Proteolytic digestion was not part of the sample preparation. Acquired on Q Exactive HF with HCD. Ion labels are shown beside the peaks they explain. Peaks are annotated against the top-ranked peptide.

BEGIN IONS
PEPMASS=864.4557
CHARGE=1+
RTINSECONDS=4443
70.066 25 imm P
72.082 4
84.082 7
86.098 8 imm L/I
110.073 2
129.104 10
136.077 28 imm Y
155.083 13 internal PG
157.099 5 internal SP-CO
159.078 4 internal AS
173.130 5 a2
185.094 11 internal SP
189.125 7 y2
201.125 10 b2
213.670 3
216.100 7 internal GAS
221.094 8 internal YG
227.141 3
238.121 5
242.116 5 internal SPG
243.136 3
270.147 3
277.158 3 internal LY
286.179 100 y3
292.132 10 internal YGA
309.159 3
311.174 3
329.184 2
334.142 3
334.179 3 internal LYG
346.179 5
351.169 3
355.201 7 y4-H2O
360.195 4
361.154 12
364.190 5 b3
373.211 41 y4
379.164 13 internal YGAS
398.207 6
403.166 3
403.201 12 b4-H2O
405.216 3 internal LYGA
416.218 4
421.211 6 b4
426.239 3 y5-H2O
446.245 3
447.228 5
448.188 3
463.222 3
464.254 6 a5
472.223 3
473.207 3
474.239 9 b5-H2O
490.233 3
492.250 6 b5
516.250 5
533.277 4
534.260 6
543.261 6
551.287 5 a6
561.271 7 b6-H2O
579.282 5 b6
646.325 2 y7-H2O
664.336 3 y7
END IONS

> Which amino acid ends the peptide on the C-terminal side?
The residue is leucine or isoleucine (L/I).

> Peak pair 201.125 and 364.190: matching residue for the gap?
The observed gap, 163.065, agrees with the residue mass of tyrosine (Y), 163.063.

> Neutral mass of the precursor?
It comes to 863.448 Da, via (m/z − 1.00728) × 1.

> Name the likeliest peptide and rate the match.
SLYGASPGL - 99%

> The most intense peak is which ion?
The ion y3 accounts for m/z 286.179: the last 3 residues (PGL), charge 1+.